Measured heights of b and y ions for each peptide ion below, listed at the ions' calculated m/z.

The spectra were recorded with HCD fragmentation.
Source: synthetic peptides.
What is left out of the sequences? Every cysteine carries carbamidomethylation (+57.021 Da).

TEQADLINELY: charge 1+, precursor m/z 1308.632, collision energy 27
231.098:6 b2
359.156:21 b3
430.193:10 b4
538.251:4 y4
545.220:52 b5
658.304:100 b6
771.388:60 b7
885.431:16 b8
1014.474:97 b9
1127.558:16 b10

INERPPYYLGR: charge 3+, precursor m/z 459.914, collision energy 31
175.119:4 y1
228.134:2 b2
232.140:4 y2
305.669:1 b5^2+
345.224:7 y3
433.232:5 y7^2+
508.288:10 y4
511.283:9 y8^2+
513.278:1 b4
575.804:21 y9^2+
632.825:100 y10^2+
671.351:3 y5
768.404:3 y6
865.457:18 y7
870.447:2 b7

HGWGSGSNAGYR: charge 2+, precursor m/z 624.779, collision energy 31
175.119:12 y1
195.088:96 b2
381.167:17 b3
395.204:3 y3
438.188:5 b4
466.241:2 y4
525.220:2 b5
556.249:2 y11^2+
580.284:2 y5
667.316:2 y6
724.337:12 y7
783.317:1 b8
811.369:11 y8
854.354:1 b9
868.391:69 y9
911.375:2 b10
1054.470:79 y10
1074.439:2 b11
1111.492:100 y11

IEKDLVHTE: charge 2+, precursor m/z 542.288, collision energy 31
243.134:49 b2
249.108:38 y2
386.167:58 y3
421.224:50 y7^2+
485.746:33 y8^2+
713.346:61 y6
841.441:100 y7
970.484:37 y8

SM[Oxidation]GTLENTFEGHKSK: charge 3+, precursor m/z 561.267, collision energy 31
147.113:10 y1
234.145:14 y2
235.075:25 b2
278.664:2 y5^2+
292.096:5 b3
343.185:2 y6^2+
362.240:13 y3
393.144:2 b4
499.299:6 y4
506.228:2 b5
524.265:9 y9^2+
556.320:25 y5
588.786:17 y10^2+
645.328:26 y11^2+
685.363:28 y6
695.852:13 y12^2+
724.362:100 y13^2+
832.431:26 y7
933.479:11 y8
1047.522:16 y9
1176.564:7 y10

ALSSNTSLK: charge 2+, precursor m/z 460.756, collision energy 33
147.113:10 y1
185.128:21 b2
260.197:6 y2
272.160:2 b3
347.229:11 y3
448.277:8 y4
562.320:8 y5
649.352:17 y6
736.384:100 y7
849.468:4 y8

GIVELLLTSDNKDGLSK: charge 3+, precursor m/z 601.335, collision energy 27
147.113:4 y1
171.113:34 b2
234.145:6 y2
270.181:14 b3
381.211:2 y7^2+
399.224:7 b4
404.250:7 y4
438.725:1 y8^2+
482.241:5 y9^2+
512.308:5 b5
519.277:4 y5
532.765:19 y10^2+
589.307:32 y11^2+
625.392:2 b6
645.849:38 y12^2+
647.372:3 y6
702.391:58 y13^2+
761.415:5 y7
766.912:69 y14^2+
816.446:100 y15^2+
876.442:3 y8
963.474:11 y9
1064.522:18 y10
1177.606:9 y11
1290.690:2 y12

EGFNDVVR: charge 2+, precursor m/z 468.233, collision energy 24
175.119:76 y1
187.071:12 b2
274.187:96 y2
301.666:8 y5^2+
334.140:4 b3
373.256:65 y3
375.201:26 y6^2+
403.711:2 y7^2+
488.283:100 y4
602.326:98 y5
749.394:24 y6
806.416:16 y7

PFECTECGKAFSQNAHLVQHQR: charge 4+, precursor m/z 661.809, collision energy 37
175.119:39 y1
245.128:31 b2
303.178:12 y2
374.171:16 b3
440.236:27 y3
459.257:16 y7^2+
568.295:51 y4
659.342:21 y11^2+
667.363:81 y5
732.876:26 y12^2+
757.688:16 y19^3+
768.395:43 y13^2+
780.448:100 y6
832.442:14 y14^2+
849.725:9 y21^3+
860.953:20 y15^2+
917.506:47 y7
940.968:14 y16^2+
988.544:19 y8
1056.014:10 y18^2+
1102.586:24 y9

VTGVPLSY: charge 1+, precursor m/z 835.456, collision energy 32
182.081:4 y1
201.123:13 b2
258.145:15 b3
269.113:23 y2
357.213:7 b4
382.197:5 y3
454.266:3 b5
479.250:100 y4
567.350:2 b6
578.318:2 y5
654.382:2 b7